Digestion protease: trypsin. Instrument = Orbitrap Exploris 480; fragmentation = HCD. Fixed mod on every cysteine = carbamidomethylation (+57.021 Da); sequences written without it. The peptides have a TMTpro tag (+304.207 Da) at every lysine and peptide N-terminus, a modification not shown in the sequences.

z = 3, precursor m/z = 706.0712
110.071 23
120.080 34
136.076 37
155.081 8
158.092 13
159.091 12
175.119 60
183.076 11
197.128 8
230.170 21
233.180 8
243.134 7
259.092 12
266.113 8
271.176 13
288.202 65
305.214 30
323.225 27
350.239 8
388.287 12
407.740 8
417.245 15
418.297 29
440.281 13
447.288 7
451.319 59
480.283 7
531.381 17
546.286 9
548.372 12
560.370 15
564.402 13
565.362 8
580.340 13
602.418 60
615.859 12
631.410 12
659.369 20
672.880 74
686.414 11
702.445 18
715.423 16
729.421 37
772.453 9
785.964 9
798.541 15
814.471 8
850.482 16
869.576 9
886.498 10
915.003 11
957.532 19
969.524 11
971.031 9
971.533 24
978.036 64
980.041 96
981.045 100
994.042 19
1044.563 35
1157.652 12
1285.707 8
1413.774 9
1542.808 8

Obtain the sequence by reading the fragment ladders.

Precursor neutral mass is 2115.192 Da (m/z 706.0712, charge state 3+).

y series | from C-terminus | start H2O + H+ (19.018):
y1 175.119: +156.101 = R
y2 288.202: +113.083 = L/I
y3 417.245: +129.043 = E
y4 546.286: +129.041 = E
y5 659.369: +113.083 = L/I
y6 772.453: +113.084 = L/I
y7 886.498: +114.045 = N
y8 957.532: +71.034 = A
y9 1044.563: +87.031 = S
y10 1157.652: +113.089 = L/I
y11 1285.707: +128.055 = Q
y12 1413.774: +128.067 = Q
y13 1542.808: +129.034 = E
Subtracting the last y ion from MH+: 573.39 = a gap that could be L/I + R, after taking off the terminal +304.21

Sequence with mass gaps: <gap 573.39>EQQLSANLLEELR. Any L could be I.

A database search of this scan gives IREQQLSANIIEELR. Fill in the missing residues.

Gap 573.39 -> (+304.21)-IR (573.392)
Calculated mass 2115.197 Da; observed 2115.192 Da.

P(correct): 0.99
Fragment annotation:
175.119 → y1
288.202 → y2
417.245 → y3
546.286 → y4
659.369 → y5
772.453 → y6
886.498 → y7
957.532 → y8
1044.563 → y9
1157.652 → y10
1285.707 → y11
1413.774 → y12
1542.808 → y13
418.297 → b1
480.283 → b5^2
580.340 → b7^2
615.859 → b8^2
672.880 → b9^2
729.421 → b10^2
785.964 → b11^2
850.482 → b12^2
915.003 → b13^2
158.092 → y1-17
271.176 → y2-17
686.414 → b3-17
814.471 → b4-17
407.740 → b4-17^2
243.134 → int IE
259.092 → int EE
305.214 → intact tag